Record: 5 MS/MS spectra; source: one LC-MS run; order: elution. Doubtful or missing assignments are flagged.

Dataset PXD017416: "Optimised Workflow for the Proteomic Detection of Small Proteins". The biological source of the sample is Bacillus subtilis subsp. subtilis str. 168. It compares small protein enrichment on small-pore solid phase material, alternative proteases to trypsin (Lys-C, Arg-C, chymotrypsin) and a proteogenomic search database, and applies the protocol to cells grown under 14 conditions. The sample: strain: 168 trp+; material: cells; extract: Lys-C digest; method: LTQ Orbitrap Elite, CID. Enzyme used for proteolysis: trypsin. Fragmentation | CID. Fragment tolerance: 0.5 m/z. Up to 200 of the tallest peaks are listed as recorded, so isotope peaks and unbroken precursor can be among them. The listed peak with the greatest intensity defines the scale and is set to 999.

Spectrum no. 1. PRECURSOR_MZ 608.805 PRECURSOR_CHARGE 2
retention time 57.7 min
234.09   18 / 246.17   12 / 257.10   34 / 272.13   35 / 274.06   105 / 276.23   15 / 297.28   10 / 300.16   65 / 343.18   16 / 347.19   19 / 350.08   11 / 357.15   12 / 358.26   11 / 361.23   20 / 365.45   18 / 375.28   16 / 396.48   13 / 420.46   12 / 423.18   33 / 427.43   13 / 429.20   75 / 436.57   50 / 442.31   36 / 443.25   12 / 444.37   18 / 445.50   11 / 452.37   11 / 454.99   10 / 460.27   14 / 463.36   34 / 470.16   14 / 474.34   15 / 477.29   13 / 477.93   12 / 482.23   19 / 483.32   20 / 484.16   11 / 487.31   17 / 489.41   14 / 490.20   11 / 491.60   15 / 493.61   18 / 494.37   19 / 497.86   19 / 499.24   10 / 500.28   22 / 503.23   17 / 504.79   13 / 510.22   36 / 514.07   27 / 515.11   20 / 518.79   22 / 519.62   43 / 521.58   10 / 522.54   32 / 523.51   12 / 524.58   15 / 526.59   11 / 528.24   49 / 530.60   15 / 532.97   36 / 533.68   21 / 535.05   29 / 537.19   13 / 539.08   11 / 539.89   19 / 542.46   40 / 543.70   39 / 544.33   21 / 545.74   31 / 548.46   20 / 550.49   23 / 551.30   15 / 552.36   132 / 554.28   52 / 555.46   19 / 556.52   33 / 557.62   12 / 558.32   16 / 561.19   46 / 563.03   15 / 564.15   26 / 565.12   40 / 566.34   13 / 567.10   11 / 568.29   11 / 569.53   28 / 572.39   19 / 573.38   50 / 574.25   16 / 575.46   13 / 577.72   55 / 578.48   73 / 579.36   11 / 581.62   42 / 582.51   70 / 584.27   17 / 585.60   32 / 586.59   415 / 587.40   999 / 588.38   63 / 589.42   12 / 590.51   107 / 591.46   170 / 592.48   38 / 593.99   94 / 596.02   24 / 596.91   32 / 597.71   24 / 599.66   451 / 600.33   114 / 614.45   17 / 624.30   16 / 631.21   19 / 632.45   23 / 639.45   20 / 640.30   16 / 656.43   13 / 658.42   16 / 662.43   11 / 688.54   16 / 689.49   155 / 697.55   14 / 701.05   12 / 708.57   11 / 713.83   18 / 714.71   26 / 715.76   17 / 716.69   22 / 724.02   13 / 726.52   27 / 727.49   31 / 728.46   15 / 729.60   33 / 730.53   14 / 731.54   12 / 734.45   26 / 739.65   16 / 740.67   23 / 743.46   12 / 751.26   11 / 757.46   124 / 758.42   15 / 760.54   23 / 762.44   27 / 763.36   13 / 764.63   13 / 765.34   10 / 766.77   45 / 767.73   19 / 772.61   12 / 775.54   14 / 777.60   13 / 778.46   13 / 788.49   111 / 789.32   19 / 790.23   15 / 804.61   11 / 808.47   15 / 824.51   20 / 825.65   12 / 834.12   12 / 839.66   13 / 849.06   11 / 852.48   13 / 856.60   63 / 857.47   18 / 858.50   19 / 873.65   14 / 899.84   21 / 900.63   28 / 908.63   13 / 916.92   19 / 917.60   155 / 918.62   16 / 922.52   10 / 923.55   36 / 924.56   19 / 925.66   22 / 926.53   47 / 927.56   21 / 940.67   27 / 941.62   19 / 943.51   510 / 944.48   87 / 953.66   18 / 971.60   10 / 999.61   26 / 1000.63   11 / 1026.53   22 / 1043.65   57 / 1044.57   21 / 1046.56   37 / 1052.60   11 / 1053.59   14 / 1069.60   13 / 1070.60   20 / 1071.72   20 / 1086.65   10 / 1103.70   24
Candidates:
1) IC[+57.0215]SVK[+43.0058]YFEK 90%
Fragment matches:
mz,ion
423.18,y3
586.59,y4
757.46,y5
856.60,y6
943.51,y7
1103.70,y8
552.36,y8(2+)
274.06,b2
361.23,b3
1070.60,b8
926.53,y7-NH3
442.31,b4-H2O
923.55,b7-H2O
599.66,prec-H2O(2+)
443.25,b4-H2O M+1
758.42,y5 M+1
857.47,y6 M+1
924.56,b7-H2O M+1
927.56,y7-NH3 M+1
944.48,y7 M+1

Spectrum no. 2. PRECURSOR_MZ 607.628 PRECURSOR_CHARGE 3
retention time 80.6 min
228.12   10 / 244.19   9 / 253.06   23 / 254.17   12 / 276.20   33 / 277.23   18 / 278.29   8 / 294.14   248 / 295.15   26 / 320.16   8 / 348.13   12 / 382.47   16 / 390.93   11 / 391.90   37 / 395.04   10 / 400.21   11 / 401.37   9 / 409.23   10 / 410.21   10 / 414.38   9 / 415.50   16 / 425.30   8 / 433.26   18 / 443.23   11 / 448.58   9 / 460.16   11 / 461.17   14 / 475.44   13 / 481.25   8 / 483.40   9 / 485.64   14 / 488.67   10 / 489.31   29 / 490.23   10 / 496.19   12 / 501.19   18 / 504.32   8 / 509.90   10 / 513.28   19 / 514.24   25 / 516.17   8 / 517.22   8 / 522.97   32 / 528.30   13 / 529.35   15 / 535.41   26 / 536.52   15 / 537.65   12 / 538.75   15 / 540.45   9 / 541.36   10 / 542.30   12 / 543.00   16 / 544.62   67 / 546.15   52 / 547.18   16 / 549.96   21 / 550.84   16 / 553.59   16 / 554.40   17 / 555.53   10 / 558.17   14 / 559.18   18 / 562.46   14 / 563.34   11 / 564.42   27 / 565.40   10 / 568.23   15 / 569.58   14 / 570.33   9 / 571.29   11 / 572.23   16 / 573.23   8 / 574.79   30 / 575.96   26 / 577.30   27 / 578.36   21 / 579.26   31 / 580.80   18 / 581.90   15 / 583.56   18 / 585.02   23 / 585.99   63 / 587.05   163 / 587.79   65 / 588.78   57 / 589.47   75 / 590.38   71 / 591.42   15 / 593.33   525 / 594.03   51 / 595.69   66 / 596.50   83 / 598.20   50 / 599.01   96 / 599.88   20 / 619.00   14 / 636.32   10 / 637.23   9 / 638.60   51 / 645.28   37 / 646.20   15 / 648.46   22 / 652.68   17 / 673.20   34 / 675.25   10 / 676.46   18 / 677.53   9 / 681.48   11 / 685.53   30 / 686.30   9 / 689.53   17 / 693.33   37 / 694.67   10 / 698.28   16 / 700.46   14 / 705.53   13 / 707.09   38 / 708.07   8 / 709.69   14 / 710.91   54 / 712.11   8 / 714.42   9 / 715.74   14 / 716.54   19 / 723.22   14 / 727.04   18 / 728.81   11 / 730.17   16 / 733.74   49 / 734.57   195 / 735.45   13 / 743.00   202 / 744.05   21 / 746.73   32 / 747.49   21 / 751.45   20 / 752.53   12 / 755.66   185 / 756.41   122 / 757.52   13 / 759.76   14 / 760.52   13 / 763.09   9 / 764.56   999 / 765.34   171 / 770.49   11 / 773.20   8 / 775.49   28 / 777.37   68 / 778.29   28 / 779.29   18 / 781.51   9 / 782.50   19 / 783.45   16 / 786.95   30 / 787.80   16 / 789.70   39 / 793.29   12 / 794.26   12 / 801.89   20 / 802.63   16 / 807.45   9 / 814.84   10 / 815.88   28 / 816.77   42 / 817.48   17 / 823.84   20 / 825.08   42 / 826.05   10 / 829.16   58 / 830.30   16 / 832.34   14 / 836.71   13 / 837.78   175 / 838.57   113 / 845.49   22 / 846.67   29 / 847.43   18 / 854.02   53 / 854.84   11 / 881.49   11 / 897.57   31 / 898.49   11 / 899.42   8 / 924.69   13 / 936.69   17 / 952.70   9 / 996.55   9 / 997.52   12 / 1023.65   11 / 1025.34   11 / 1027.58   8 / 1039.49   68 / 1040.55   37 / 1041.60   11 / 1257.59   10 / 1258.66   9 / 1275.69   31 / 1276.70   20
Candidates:
1) [+43.0058]-RTISFEFDHVHDFK 80%
Fragment matches:
mz,ion
294.14,y2
546.15,y4
645.28,y5
522.97,y8(2+)
587.05,y9(2+)
648.46,b5
777.37,b6
1039.49,b8
1275.69,b10
764.56,b12(2+)
837.78,b13(2+)
276.20,y2-H2O
755.66,b12-H2O(2+)
547.18,y4 M+1
646.20,y5 M+1
778.29,b6 M+1
1040.55,b8 M+1
1276.70,b10 M+1

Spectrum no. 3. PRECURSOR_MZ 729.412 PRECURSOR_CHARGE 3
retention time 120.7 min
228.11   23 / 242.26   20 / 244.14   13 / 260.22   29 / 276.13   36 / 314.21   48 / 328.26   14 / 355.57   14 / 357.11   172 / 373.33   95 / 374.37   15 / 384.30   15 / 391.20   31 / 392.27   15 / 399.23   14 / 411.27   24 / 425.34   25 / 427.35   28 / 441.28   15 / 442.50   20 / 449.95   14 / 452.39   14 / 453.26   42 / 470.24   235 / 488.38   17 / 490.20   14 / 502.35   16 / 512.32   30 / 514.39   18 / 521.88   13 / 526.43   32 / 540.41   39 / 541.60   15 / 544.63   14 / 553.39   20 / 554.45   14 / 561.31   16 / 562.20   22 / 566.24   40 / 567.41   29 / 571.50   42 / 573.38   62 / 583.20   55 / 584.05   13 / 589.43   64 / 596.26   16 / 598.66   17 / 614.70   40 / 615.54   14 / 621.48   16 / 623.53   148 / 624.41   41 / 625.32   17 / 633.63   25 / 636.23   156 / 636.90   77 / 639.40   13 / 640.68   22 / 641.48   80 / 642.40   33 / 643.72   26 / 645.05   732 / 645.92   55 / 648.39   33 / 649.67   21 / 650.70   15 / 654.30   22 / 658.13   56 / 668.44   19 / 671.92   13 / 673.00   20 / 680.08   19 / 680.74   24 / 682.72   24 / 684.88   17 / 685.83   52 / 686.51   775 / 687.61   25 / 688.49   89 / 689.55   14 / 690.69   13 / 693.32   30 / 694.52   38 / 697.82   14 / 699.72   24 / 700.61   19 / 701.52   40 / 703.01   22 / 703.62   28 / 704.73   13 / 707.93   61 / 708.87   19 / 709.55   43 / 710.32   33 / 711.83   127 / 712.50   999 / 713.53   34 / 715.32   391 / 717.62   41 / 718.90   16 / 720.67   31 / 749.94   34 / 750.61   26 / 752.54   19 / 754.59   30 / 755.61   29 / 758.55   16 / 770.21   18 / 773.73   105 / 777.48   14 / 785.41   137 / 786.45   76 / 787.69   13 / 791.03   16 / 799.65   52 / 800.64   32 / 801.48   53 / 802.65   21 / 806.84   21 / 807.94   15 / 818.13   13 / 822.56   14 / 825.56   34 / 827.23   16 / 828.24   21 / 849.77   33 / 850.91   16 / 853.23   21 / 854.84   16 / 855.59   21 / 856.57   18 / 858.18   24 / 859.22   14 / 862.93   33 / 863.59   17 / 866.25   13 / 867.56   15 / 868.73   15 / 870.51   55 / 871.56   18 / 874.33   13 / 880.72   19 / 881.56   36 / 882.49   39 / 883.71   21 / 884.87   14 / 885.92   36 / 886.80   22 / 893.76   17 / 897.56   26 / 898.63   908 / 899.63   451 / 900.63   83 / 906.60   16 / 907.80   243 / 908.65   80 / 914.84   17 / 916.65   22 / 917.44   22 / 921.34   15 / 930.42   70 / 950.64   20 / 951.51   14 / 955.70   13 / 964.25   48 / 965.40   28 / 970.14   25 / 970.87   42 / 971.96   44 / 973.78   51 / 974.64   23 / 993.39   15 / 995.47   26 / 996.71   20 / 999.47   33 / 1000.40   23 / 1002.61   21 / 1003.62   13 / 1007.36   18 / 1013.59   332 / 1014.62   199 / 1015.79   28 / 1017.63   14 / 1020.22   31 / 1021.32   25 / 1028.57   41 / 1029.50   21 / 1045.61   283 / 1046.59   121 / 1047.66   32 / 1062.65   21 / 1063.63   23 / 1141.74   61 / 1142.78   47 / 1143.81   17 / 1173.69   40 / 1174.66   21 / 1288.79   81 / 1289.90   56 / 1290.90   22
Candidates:
1) [+43.0058]-QRLAESGIFKDPIVTDILK 75%
Fragment matches:
mz,ion
260.22,y2
373.33,y3
589.43,y5
688.49,y6
801.48,y7
898.63,y8
1013.59,y9
1141.74,y10
773.73,y14(2+)
512.32,b4
641.48,b5
785.41,b7
1045.61,b9
1173.69,b10
907.80,b16(2+)
623.53,b5-H2O
645.05,y11(2+) or b11(2+)
1288.79,y11 or b11
374.37,y3 M+1
642.40,b5 M+1
689.55,y6 M+1
786.45,b7 M+1
802.65,y7 M+1
899.63,y8 M+1
1014.62,y9 M+1
1046.59,b9 M+1
1142.78,y10 M+1
1174.66,b10 M+1

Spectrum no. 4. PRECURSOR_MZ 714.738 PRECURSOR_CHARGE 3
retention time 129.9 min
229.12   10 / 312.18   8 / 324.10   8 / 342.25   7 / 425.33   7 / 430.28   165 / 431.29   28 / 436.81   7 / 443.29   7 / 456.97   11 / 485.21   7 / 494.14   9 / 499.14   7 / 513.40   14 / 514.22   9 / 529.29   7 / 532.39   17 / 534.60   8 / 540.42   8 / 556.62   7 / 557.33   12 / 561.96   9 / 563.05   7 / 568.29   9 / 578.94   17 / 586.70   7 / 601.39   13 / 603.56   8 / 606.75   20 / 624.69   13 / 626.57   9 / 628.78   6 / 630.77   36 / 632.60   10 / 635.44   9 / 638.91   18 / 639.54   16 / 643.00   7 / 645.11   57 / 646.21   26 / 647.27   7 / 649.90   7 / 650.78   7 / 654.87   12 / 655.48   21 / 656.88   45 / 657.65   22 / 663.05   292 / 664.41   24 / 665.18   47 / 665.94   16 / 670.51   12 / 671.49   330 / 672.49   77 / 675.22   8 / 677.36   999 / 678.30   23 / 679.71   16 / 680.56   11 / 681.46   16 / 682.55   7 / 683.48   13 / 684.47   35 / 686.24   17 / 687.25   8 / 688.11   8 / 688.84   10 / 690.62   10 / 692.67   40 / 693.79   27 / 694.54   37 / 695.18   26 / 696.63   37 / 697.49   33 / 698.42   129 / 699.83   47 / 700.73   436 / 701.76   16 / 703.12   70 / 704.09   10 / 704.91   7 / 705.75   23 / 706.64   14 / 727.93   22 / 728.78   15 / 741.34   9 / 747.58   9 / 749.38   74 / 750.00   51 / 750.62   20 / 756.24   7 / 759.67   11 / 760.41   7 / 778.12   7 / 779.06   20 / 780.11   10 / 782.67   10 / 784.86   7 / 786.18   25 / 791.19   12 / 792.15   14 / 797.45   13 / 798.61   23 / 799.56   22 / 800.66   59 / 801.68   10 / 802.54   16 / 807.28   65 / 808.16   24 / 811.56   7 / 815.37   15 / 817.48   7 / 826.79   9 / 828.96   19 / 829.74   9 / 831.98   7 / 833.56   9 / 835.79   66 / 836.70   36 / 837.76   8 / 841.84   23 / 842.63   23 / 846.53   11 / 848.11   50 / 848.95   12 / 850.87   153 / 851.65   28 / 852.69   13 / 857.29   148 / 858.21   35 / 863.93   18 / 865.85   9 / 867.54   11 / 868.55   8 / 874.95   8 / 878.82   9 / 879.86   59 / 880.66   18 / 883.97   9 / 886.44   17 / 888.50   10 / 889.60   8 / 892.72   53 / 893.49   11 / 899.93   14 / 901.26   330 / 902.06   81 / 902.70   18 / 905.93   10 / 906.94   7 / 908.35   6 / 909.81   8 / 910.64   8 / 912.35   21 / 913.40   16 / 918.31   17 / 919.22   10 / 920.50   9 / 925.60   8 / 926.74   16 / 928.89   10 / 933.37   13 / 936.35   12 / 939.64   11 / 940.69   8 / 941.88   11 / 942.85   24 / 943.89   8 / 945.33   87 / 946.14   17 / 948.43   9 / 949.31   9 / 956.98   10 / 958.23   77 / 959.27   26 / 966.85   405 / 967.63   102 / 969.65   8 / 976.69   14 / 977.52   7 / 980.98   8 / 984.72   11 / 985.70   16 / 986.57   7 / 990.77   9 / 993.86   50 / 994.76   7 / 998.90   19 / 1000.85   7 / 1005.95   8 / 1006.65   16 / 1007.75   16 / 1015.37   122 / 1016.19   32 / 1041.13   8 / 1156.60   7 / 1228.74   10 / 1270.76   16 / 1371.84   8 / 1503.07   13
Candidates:
1) IPMTSDGLK[+43.0058]AVRALTDLGIK 80%
Fragment matches:
mz,ion
430.28,y4
664.41,y12(2+)
850.87,y16(2+)
901.26,y17(2+)
966.85,y18(2+)
1015.37,y19(2+)
677.36,y19(3+)
656.88,b12(2+)
692.67,b13(2+)
857.29,b16(2+)
431.29,y4 M+1

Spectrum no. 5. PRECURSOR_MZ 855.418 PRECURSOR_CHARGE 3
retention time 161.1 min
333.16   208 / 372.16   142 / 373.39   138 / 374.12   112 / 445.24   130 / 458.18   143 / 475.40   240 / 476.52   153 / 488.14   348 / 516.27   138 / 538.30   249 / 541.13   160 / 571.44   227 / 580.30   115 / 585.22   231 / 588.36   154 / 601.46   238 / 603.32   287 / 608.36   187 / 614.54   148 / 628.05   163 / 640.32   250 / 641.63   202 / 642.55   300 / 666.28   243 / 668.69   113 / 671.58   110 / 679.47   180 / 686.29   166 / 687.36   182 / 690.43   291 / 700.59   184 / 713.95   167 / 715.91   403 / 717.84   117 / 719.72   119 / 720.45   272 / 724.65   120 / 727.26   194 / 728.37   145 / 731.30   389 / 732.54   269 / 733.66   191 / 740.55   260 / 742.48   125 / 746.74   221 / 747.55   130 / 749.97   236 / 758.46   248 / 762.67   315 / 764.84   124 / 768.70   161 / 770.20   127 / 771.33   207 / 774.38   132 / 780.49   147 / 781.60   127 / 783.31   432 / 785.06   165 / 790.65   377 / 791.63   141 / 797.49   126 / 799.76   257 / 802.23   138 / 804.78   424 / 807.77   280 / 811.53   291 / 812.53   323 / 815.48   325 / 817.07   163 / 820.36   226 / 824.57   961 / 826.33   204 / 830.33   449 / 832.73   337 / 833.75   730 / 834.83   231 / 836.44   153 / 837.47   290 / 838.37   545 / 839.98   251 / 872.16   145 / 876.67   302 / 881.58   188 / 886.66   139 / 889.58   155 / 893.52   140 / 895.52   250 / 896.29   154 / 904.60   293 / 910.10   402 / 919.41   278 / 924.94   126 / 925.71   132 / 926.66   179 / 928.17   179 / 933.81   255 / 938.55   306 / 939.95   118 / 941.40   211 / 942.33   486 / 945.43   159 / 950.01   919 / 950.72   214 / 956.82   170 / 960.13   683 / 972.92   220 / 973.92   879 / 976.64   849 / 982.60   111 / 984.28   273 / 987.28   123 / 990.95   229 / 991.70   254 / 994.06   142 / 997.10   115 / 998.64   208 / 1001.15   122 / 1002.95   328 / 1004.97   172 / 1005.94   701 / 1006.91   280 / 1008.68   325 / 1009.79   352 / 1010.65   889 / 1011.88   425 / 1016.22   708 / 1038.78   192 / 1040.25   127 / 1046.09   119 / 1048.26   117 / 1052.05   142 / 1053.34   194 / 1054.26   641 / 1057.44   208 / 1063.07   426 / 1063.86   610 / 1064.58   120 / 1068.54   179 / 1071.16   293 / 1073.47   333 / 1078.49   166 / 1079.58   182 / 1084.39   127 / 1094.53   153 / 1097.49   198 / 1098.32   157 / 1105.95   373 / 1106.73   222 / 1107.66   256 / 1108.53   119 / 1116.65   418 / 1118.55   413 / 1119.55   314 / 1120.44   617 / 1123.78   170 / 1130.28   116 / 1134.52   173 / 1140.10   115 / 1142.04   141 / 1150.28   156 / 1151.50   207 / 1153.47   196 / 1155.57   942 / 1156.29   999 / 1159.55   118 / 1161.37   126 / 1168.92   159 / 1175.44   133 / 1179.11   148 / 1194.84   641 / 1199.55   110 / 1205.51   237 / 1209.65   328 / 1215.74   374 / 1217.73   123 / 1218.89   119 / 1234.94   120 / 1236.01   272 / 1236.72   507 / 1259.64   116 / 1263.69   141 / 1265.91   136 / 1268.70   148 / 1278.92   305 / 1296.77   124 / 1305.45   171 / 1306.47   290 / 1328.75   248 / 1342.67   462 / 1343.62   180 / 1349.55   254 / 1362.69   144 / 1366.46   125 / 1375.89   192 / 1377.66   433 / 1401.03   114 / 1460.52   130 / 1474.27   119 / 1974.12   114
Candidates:
1) [+43.0058]-ADVEQC[+57.0215]VYDILVDDADVIDIIK 30%
Fragment matches:
mz,ion
488.14,y4
601.46,y5
700.59,y6
815.48,y7
886.66,y8
1116.65,y10
1215.74,y11
608.36,y11(2+)
1328.75,y12
910.10,y16(2+)
1054.26,y18(2+)
1118.55,y19(2+)
458.18,b4
1349.55,b11
839.98,b14(2+)
982.60,b17(2+)
1209.65,b21(2+)
715.91,b12-H2O(2+)